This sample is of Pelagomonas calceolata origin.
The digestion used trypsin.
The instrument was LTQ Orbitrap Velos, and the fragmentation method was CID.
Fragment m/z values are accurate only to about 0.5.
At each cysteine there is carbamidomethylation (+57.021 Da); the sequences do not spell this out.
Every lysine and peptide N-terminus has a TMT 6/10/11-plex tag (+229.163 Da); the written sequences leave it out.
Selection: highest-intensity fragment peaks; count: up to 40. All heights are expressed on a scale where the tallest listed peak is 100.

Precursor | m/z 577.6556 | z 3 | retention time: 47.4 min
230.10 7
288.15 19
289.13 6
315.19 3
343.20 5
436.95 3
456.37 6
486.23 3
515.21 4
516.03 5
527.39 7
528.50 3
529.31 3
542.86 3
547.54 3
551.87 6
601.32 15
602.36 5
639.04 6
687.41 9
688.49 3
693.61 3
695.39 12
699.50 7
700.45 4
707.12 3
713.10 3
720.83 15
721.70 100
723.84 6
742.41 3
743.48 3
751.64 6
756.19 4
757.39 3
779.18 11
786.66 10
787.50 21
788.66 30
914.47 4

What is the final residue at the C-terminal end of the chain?
Residue: arginine (R).

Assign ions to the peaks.
601.32	y6
343.20	b1
456.37	b2
527.39	b3
687.41	b4
707.12	b11++
779.18	b13++
486.23	y5-H2O
914.47	y9-NH3
315.19	a1
528.50	b3 13C
602.36	y6 13C
688.49	b4 13C

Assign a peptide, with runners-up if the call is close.
LLACISSRPGQSGR, probability 99%